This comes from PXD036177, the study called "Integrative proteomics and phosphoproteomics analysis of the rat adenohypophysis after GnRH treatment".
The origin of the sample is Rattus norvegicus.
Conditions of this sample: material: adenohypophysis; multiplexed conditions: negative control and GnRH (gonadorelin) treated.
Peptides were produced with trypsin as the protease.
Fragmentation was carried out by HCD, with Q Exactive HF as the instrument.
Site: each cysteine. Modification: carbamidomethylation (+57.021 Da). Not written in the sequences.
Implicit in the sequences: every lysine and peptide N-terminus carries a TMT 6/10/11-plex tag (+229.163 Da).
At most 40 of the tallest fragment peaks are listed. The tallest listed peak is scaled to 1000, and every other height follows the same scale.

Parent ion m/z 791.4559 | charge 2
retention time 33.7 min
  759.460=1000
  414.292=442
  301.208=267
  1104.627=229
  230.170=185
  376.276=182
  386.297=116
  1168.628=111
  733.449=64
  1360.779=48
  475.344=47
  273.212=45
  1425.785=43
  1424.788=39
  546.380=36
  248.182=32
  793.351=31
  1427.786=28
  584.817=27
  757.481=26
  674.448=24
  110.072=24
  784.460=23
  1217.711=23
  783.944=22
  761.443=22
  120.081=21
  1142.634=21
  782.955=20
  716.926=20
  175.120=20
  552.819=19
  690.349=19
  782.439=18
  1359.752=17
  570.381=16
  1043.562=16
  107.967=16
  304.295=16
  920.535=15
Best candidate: AIPSYM[Oxidation]QAVK
Reliability: 99%
Mass error: -1.9 ppm | Explained intensity: 85% | Bond coverage: 7 of 9 | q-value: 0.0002 | Residues the ladder does not order: P3-Y5
Peak annotations:
  759.460=1000 "precursor-CH4SO^2"
  414.292=442 "b2"
  301.208=267 "b1"
  1104.627=229 "y8-CH4SO"
  230.170=185 "tag ion"
  376.276=182 "y1"
  386.297=116 "a2"
  1168.628=111 "y8"
  733.449=64 "a5"
  1360.779=48 "none"
  475.344=47 "y2"
  273.212=45 "a1"
  1425.785=43 "none"
  1424.788=39 "none"
  546.380=36 "y3"
  248.182=32 "none"
  793.351=31 "none"
  1427.786=28 "none"
  584.817=27 "y8^2"
  757.481=26 "y5-CH4SO"
  674.448=24 "y4"
  110.072=24 "none"
  784.460=23 "none"
  1217.711=23 "y9-CH4SO"
  783.944=22 "none"
  761.443=22 "b5"
  120.081=21 "none"
  1142.634=21 "none"
  782.955=20 "precursor-NH3^2"
  716.926=20 "none"
  175.120=20 "none"
  552.819=19 "y8-CH4SO^2"
  690.349=19 "none"
  782.439=18 "none"
  1359.752=17 "none"
  570.381=16 "none"
  1043.562=16 "none"
  107.967=16 "none"
  304.295=16 "none"
  920.535=15 "none"